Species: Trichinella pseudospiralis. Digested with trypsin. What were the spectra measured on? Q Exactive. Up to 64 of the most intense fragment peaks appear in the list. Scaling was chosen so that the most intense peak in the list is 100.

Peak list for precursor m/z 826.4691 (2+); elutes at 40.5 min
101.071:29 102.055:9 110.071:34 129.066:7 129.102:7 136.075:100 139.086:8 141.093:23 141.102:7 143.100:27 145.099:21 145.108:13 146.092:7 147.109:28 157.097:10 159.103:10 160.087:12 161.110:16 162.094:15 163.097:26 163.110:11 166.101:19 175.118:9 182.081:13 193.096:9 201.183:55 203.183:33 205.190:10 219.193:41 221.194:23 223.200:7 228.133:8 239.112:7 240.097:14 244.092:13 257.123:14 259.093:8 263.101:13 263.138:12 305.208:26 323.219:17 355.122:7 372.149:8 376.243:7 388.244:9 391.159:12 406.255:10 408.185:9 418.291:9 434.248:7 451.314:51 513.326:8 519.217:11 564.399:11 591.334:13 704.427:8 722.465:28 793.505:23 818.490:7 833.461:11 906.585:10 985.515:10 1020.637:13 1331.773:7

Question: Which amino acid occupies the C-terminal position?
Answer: K (lysine).

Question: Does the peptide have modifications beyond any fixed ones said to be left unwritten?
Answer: Yes. Modification list: an iTRAQ 8-plex tag on K12.

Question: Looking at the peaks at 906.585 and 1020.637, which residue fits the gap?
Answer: Observed difference: 114.052. Matching residue: asparagine (N). Residue mass: 114.043.

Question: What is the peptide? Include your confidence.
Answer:
#1 FDQQLNLAGTLK[iTRAQ8plex] (99%)

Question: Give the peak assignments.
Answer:
mz,ion
451.314,y1
564.399,y2
722.465,y4
793.505,y5
906.585,y6
1020.637,y7
263.101,b2
391.159,b3
519.217,b4
101.071,immonium Q
305.208,whole tag

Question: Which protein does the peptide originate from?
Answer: Actin-related protein 2/3 complex subunit 2 (Arpc2, A0A0V1K234), residues 287 to 298 (other genes whose proteins hold it: 1).

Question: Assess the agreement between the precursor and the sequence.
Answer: Computed m/z 826.4697, giving -0.7 ppm error.

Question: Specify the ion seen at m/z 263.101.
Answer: m/z 263.101 is identified as b2, representing the first 2 residues (FD), charge 1+.